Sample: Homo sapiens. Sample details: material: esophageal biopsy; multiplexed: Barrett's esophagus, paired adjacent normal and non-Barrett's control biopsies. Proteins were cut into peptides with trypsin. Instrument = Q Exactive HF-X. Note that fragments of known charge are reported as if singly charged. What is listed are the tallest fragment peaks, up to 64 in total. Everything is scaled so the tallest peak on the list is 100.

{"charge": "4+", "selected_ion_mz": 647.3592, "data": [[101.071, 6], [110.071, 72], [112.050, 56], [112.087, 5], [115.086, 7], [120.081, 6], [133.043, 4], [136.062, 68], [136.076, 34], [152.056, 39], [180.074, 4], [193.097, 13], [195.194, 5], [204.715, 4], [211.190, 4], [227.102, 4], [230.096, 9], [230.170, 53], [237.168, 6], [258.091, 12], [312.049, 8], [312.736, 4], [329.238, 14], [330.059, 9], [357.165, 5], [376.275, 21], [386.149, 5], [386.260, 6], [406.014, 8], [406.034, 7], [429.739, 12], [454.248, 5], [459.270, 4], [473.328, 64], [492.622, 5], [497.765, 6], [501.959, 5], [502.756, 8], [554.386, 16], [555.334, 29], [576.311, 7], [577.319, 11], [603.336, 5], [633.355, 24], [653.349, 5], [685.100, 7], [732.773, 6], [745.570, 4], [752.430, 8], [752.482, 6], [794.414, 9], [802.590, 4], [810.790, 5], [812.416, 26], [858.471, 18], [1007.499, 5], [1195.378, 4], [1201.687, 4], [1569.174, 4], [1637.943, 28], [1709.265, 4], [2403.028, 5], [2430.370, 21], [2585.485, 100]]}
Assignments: 101.071 [immonium Q] | 110.071 [immonium H] | 133.043 [immonium C(cam)] | 230.170 [intact tag] | 237.168 [y2 2+] | 329.238 [b1] | 376.275 [y1] | 386.149 [int(PC(cam)Q)] | 429.739 [y5 2+] | 473.328 [y2] | 554.386 [int(PK(tmt)V)] | 555.334 [b3] | 794.414 [b5-H2O] | 812.416 [b5] | 858.471 [y5] | 1637.943 [y10]
ID: (tmt)-VPEPC(cam)HPK(tmt)VPEPC(cam)QPK(tmt)
ID confidence: fairly confident, 90%
Modified residues: a TMT 6/10/11-plex tag on the N-terminus, carbamidomethylation on C5, a TMT 6/10/11-plex tag on K8, carbamidomethylation on C13 and a TMT 6/10/11-plex tag on K16
Elemental formula: C107[13C]12H191N26[15N]3O30S2
Precursor error: +0.4 ppm
Share of listed intensity explained: 39%
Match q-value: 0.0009
Precursor neutral mass: 2585.408 Da
Stretches of unproven order: P2-E3, P4-C5, P7-E11, P12-Q14